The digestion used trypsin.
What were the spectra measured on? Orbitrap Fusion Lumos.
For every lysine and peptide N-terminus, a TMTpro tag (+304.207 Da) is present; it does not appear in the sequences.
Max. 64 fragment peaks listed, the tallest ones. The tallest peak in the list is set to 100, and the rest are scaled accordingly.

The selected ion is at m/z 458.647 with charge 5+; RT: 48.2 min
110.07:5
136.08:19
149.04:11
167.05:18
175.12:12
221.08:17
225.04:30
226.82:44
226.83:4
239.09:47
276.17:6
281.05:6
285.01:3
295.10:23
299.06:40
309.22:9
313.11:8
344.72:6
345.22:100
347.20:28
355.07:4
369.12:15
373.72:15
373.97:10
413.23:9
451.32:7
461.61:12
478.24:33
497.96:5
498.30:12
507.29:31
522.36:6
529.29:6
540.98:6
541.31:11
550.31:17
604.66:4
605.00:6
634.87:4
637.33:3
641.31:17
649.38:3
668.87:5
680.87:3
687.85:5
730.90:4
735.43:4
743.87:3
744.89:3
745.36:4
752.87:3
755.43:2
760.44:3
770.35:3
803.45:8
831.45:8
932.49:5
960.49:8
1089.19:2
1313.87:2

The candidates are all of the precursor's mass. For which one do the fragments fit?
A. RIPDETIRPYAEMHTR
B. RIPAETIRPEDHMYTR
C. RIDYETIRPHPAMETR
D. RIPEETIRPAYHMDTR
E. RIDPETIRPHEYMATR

Choice E, RIDPETIRPHEYMATR.

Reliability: 0.99
Annotation: b3^2+ = 345.22, y4 = 478.24, b10^3+ = 507.29, y3 = 347.20, Y immonium = 136.08, y5 = 641.31, b11^3+ = 550.31, y1 = 175.12, b9^3+ = 461.61, b12^3+ M+1 = 605.00, y2 = 276.17, H immonium = 110.07, y11^2+ = 687.85, b12^3+ = 604.66, b8-NH3^2+ = 634.87, y10^2+ = 637.33, y6 = 770.35, b10^2+ = 760.44